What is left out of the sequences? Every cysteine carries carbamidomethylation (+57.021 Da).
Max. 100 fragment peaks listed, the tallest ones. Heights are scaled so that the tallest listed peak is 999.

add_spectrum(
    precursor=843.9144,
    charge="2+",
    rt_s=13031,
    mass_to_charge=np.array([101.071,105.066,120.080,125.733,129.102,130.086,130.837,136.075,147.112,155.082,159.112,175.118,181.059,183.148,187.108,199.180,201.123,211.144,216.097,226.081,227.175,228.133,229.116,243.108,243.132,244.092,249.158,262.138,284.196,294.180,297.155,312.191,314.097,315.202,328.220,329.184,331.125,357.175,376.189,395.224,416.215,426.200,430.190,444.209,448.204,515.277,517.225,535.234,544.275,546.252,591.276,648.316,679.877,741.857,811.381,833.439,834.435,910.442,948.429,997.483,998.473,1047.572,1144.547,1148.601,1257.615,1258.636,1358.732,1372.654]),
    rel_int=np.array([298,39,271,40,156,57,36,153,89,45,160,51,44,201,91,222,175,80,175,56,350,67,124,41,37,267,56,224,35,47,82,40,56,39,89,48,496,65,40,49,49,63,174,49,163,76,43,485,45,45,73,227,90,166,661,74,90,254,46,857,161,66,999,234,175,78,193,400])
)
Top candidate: VSQDLFSVYLSADDK, near certain, 99%
Molecular formula: C75H115N17O27 | Calculated mass: 1685.8148 Da | Precursor mass error: -0.3 ppm | Backbone bonds with an ion: 12 of 14 | Source protein: Pepsin A-5 (PGA5, P0DJD9) | Residues: 208-222 | Taxon: Homo sapiens | Measured neutral mass: 1685.814 Da | Order taken from the database: V1-S2, A12-D13
Fragment assignments: imm Q 101.071 | imm F 120.080 | y1-H2O 129.102 | y1-NH3 130.086 | imm Y 136.075 | y1 147.112 | a2 159.112 | b2 187.108 | internal-LS 201.123 | internal-SQ 216.097 | internal-DL 229.116 | internal-QD 244.092 | y2 262.138 | b3-H2O 297.155 | internal-SQD 331.125 | internal-QDL 357.175 | b4 430.190 | internal-SQDL 444.209 | y4 448.204 | y5-H2O 517.225 | y5 535.234 | y6 648.316 | y13-H2O++ 741.857 | y7 811.381 | y8 910.442 | y9 997.483 | y10 1144.547 | y11 1257.615 | y12 1372.654

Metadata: Species sampled: Homo sapiens. The sample: fraction: 01. The fragmentation method was HCD.